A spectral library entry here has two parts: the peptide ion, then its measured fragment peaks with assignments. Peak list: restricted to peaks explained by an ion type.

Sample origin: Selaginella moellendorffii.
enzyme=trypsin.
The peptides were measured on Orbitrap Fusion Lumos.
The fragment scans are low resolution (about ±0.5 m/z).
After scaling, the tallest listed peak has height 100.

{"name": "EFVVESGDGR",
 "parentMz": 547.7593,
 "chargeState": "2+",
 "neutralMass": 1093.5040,
 "MZ": [277.23, 358.21, 376.24, 404.26, 409.86, 447.37, 457.32, 458.37, 475.35, 491.37, 492.41, 539.00, 586.38, 587.50, 602.30, 604.43, 620.38, 621.44, 673.31, 691.54, 719.52, 720.50, 818.61, 819.55],
 "rel": [8, 23, 11, 18, 6, 6, 47, 10, 10, 71, 9, 80, 24, 8, 6, 13, 100, 28, 12, 6, 61, 27, 23, 11],
 "ion": ["b2", "b3-H2O", "b3", "y4", "y8^2", "a4", "b4-H2O", "b4-H2O M+1", "b4", "y5", "y5 M+1", "prec-H2O^2", "b5-H2O", "b5-H2O M+1", "y6-H2O", "b5", "y6", "y6 M+1", "b6-H2O", "b6", "y7", "y7 M+1", "y8", "y8 M+1"]}
Estimated confidence: secure, 99%

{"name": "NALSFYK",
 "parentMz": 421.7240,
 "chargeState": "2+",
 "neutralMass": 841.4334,
 "MZ": [158.04, 186.14, 271.20, 292.23, 299.23, 310.28, 386.60, 387.54, 413.09, 457.35, 544.42, 545.37, 657.51, 658.49, 728.61, 729.63],
 "rel": [10, 13, 3, 5, 14, 2, 13, 2, 71, 6, 43, 17, 100, 45, 5, 3],
 "ion": ["a2", "b2", "a3", "y2-H2O", "b3", "y2", "b4", "b4 M+1", "prec-H2O^2", "y3", "y4", "y4 M+1", "y5", "y5 M+1", "y6", "y6 M+1"]}
Estimated confidence: secure, 99%

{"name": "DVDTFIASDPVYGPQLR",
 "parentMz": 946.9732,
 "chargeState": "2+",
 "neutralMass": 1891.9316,
 "MZ": [513.48, 560.34, 570.50, 571.51, 578.39, 691.47, 692.57, 733.65, 744.58, 762.56, 763.53, 849.67, 850.63, 929.75, 930.76, 964.72, 965.70, 1044.81, 1131.83, 1132.80, 1142.78, 1160.78, 1161.82, 1202.87, 1203.83, 1305.88, 1315.89, 1316.94, 1323.89, 1324.87, 1380.92, 1719.01, 1720.16],
 "rel": [7, 6, 46, 11, 6, 20, 10, 51, 7, 27, 8, 16, 6, 100, 38, 12, 6, 23, 49, 26, 6, 24, 14, 43, 36, 8, 18, 11, 27, 23, 10, 6, 7],
 "ion": ["y4", "b5-H2O", "y5", "y5 M+1", "b5", "b6", "b6 M+1", "y6", "b7-H2O", "b7", "b7 M+1", "b8", "b8 M+1", "y8", "y8 M+1", "b9", "b9 M+1", "y9", "y10", "y10 M+1", "b11-H2O", "b11", "b11 M+1", "y11", "y11 M+1", "b12-H2O", "y12", "y12 M+1", "b12", "b12 M+1", "b13", "b16", "b16 M+1"]}
Estimated confidence: secure, 99%

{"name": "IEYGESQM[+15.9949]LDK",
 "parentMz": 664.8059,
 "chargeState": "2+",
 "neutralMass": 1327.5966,
 "MZ": [243.20, 406.36, 463.31, 522.41, 535.07, 544.02, 564.45, 574.46, 592.42, 608.44, 650.52, 737.58, 738.52, 807.52, 808.46, 866.61, 867.67, 923.64, 924.66, 954.56, 955.63, 1067.70, 1086.72, 1087.73, 1182.81, 1183.80],
 "rel": [14, 7, 3, 8, 8, 77, 7, 3, 10, 7, 7, 28, 8, 11, 3, 10, 5, 36, 12, 4, 3, 7, 100, 41, 9, 4],
 "ion": ["b2", "b3", "b4", "y4", "y9-H2O^2", "y9^2", "a5", "b5-H2O", "b5", "y10^2", "y5", "y6", "y6 M+1", "b7", "b7 M+1", "y7", "y7 M+1", "y8", "y8 M+1", "b8", "b8 M+1", "b9", "y9", "y9 M+1", "b10", "b10 M+1"]}
Estimated confidence: secure, 99%